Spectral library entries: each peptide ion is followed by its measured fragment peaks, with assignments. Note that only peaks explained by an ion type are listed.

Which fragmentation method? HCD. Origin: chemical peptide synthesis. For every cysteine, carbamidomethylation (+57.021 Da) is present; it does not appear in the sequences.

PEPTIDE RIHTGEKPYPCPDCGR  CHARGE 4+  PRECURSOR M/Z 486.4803
110.071:18 (imm. H) / 133.042:8 (imm. C(cam)) / 136.076:18 (imm. Y) / 159.076:7 (internal TG) / 175.119:9 (y(1)) /
204.130:10 (b(3) 2+) / 230.094:9 (internal PC-CO) / 233.128:18 (internal PY-CO) / 254.653:6 (b(4) 2+) / 258.089:11 (internal PC) /
261.123:7 (internal PY) / 302.627:14 (y(5) 2+) / 347.684:6 (b(6) 2+) / 352.199:11 (internal IHT) / 392.170:47 (y(3)) /
407.253:18 (b(3)) / 411.733:6 (b(7) 2+) / 431.170:7 (y(7) 2+) / 460.256:9 (b(8) 2+) / 507.197:18 (y(4)) /
532.786:9 (b(9)-H2O 2+) / 541.791:22 (b(9) 2+) / 604.251:100 (y(5)) / 694.365:12 (b(6)) / 764.282:13 (y(6)) /
861.330:12 (y(7)) / 1121.462:6 (y(9))
Assignment confidence: 99%